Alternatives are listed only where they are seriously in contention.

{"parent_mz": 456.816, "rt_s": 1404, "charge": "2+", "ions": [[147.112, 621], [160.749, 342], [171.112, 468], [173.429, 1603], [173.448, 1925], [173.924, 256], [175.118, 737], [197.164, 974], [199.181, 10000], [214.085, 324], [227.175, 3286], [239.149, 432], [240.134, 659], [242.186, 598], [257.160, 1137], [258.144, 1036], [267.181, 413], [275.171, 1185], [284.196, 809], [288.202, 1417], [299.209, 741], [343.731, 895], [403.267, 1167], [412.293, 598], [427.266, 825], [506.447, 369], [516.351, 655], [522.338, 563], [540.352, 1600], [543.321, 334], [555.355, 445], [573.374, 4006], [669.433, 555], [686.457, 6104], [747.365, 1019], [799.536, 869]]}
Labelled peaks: 147.11 [y1 +K] | 275.17 [y2 +Q] | 403.27 [y3 +K] | 516.35 [y4 +L] | 573.37 [y5 +G] | 686.46 [y6 +I] | 343.73 [y6++] | 799.54 [y7 +I] | 227.18 [b2 +II] | 257.16 [y2-H2O] | 258.14 [y2-NH3] | 669.43 [y6-NH3] | 199.18 [a2] | 171.11 [internal IG] | 242.19 [internal LK] | 284.20 [internal IIG] | 299.21 [internal GLK] | 412.29 [internal IGLK] | 427.27 [internal GLKQ]
Proposed sequence: IIIGLKQK
Est. probability: 0.99
PTMs: none | Calculated mass: 911.6168 Da

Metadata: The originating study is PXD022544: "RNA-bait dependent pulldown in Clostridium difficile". Species: Clostridioides difficile 630. Conditions of this sample: strain: 630; material: cell lysate; extract: RNA-bait pull-down eluate (streptavidin beads). The enzyme used for digestion was trypsin. MS/MS on Orbitrap Fusion, fragmentation by HCD.